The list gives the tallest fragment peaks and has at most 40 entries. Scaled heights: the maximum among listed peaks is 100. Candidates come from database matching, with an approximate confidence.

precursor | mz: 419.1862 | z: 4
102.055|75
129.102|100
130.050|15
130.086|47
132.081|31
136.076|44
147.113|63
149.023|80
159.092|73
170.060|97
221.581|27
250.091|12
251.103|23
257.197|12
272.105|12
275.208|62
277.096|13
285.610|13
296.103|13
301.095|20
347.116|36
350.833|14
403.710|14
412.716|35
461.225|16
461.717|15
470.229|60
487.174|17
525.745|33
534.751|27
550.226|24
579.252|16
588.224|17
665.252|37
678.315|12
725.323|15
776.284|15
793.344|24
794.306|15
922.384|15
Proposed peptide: WC[+57.0215]GTTEDYDRDKK [very strong]
PTMs: carbamidomethylation on C2
Calculated mass: 1672.7151 Da
Precursor error: +0.3 ppm
Order not fixed by the main ion series: W1-C2, G3-T5, Y8-D11
Annotation:
m/z 147.113: y1
m/z 275.208: y2
m/z 412.716: y6(2+)
m/z 470.229: y7(2+)
m/z 534.751: y8(2+)
m/z 347.116: b2
m/z 129.102: y1-18
m/z 130.086: y1-17
m/z 257.197: y2-18
m/z 403.710: y6-18(2+)
m/z 461.225: y7-18(2+)
m/z 461.717: y7-17(2+)
m/z 525.745: y8-18(2+)
m/z 487.174: b4-18
m/z 588.224: b5-18
m/z 550.226: internal DYDR
m/z 102.055: Imm-E
m/z 136.076: Imm-Y
m/z 159.092: Imm-W

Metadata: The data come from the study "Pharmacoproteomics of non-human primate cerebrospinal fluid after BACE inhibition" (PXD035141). The sample originates from Macaca mulatta. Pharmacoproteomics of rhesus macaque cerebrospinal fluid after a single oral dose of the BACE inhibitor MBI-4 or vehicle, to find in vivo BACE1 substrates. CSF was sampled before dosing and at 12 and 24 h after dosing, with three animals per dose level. Conditions of this sample: material: cerebrospinal fluid. Proteins were proteolysed with trypsin. The measurements used Q Exactive as the mass spectrometer and HCD for fragmentation.